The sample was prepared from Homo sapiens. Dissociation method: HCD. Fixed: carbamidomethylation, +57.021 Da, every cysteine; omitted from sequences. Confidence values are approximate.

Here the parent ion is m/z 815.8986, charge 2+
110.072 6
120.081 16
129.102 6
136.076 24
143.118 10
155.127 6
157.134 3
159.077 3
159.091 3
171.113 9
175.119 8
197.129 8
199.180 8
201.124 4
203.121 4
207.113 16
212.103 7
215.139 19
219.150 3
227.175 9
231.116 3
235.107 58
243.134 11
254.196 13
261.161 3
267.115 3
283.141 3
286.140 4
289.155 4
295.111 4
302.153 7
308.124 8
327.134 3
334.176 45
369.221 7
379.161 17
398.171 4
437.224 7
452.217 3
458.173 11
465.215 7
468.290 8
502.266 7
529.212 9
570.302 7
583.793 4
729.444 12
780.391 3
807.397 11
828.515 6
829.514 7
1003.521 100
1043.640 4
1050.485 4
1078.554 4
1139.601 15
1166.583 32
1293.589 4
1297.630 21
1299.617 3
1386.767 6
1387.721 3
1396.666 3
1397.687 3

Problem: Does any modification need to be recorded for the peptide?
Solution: No reportable modification.

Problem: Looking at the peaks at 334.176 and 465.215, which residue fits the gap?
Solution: A residue mass of 131.040, that of methionine (M), matches the observed gap of 131.039.

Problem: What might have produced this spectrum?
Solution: YAVMYPVFNELER
P(correct): 99%

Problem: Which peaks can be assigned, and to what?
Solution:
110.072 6 unassigned
120.081 16 imm F
129.102 6 unassigned
136.076 24 imm Y
143.118 10 AV-CO internal
155.127 6 unassigned
157.134 3 unassigned
159.077 3 unassigned
159.091 3 unassigned
171.113 9 AV internal
175.119 8 y1
197.129 8 PV internal
199.180 8 unassigned
201.124 4 unassigned
203.121 4 VM-CO internal
207.113 16 a2
212.103 7 unassigned
215.139 19 EL-CO internal
219.150 3 unassigned
227.175 9 unassigned
231.116 3 VM internal
235.107 58 b2
243.134 11 EL internal
254.196 13 unassigned
261.161 3 unassigned
267.115 3 MY-CO internal
283.141 3 unassigned
286.140 4 unassigned
289.155 4 unassigned
295.111 4 MY internal
302.153 7 AVM internal
308.124 8 unassigned
327.134 3 unassigned
334.176 45 b3
369.221 7 unassigned
379.161 17 unassigned
398.171 4 unassigned
437.224 7 a4
452.217 3 unassigned
458.173 11 unassigned
465.215 7 b4
468.290 8 unassigned
502.266 7 y8++
529.212 9 unassigned
570.302 7 unassigned
583.793 4 y9++
729.444 12 unassigned
780.391 3 unassigned
807.397 11 y6
828.515 6 unassigned
829.514 7 unassigned
1003.521 100 y8
1043.640 4 unassigned
1050.485 4 unassigned
1078.554 4 unassigned
1139.601 15 unassigned
1166.583 32 y9
1293.589 4 unassigned
1297.630 21 y10
1299.617 3 unassigned
1386.767 6 unassigned
1387.721 3 unassigned
1396.666 3 unassigned
1397.687 3 unassigned

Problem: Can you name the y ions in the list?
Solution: y1, y6, y8, y9 and y10.

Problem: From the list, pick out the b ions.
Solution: b2, b3 and b4.

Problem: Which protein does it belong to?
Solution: Programmed cell death protein 10 (PDCD10, Q9BUL8), residues 23 to 35.

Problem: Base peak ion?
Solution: m/z 1003.521 represents y8, namely the last 8 residues (PVFNELER), charge 1+.